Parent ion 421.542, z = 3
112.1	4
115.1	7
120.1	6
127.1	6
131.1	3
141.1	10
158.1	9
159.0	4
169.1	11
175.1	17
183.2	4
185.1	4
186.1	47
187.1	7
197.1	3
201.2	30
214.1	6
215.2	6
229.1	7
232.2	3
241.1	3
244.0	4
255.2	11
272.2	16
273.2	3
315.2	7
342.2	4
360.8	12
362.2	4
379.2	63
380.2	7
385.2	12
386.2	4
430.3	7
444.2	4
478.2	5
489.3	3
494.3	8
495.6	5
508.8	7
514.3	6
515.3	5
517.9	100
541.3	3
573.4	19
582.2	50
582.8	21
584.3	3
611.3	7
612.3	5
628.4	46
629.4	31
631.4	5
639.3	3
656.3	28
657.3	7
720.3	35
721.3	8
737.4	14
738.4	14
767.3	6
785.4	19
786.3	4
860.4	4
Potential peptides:
  VEGTRPEDFGR (confidence 99%)
Mods: none
Chemical formula: C53H83N17O19
Intensity explained: 50%
Source protein: UDP-N-acetylglucosamine 1-carboxyvinyltransferase (murA, A0A7Y7QUU0)
Observed mass: 1261.604 Da
Peak annotations:
120.1 → imm F
158.1 → y1-NH3+
175.1 → y1+
201.2 → a2+
214.1 → y2-H2O+
229.1 → b2+
232.2 → y2+
272.2 → b5++
360.8 → y6++
362.2 → y3-NH3+
379.2 → y3+
380.2 → y3+ iso1
385.2 → b7++
489.3 → y8++
494.3 → y4+
517.9 → y9++
573.4 → y10-H2O++
582.2 → y10++
720.3 → y6+
721.3 → y6+ iso1

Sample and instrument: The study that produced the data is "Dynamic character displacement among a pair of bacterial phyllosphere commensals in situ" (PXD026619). The study covers Rhizobium sp. Leaf68 and Sphingomonas sp. Leaf257. The digestion used trypsin. Acquisition details: instrument Orbitrap Fusion, fragmentation HCD. Expect fragment mass errors of up to 0.5 m/z.